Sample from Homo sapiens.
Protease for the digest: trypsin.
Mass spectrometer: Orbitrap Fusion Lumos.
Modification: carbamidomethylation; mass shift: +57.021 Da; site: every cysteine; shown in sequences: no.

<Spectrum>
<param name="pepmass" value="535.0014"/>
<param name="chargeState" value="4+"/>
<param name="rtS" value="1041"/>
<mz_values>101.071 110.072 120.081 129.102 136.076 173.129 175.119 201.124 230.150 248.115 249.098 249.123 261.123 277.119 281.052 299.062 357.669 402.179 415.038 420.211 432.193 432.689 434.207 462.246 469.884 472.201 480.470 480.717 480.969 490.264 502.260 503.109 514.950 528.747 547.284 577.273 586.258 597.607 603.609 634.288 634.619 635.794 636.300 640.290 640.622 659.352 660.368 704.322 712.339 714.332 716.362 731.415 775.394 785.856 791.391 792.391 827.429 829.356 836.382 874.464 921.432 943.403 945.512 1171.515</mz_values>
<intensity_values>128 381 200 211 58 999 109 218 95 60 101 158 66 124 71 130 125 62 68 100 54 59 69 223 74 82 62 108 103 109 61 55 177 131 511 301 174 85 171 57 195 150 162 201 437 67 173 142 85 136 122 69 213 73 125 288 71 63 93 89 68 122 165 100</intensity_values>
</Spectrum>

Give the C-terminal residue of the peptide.
It is arginine (R).

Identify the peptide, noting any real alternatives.
SIQHTYHVDINDHDWTR, 99%

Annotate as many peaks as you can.
175.119 = y1, 462.246 = y3, 577.273 = y4, 714.332 = y5, 357.669 = y5++, 829.356 = y6, 943.403 = y7, 472.201 = y7++, 528.747 = y8++, 1171.515 = y9, 586.258 = y9++, 635.794 = y10++, 704.322 = y11++, 469.884 = y11+++, 785.856 = y12++, 836.382 = y13++, 603.609 = y14+++, 201.124 = b2, 434.207 = b7++, 712.339 = b12++, 173.129 = a2, 402.179 = int. HTY, 101.071 = Imm-Q, 110.072 = Imm-H, 136.076 = Imm-Y, 636.300 = y10++ isotope

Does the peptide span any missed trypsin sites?
There are none.

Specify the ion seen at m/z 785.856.
Assignment for m/z 785.856: y12++, i.e. the last 12 residues (YHVDINDHDWTR), charge 2+.

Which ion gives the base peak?
The peak at m/z 173.129 comes from a2, that is, the first 2 residues (SI), charge 1+, minus CO.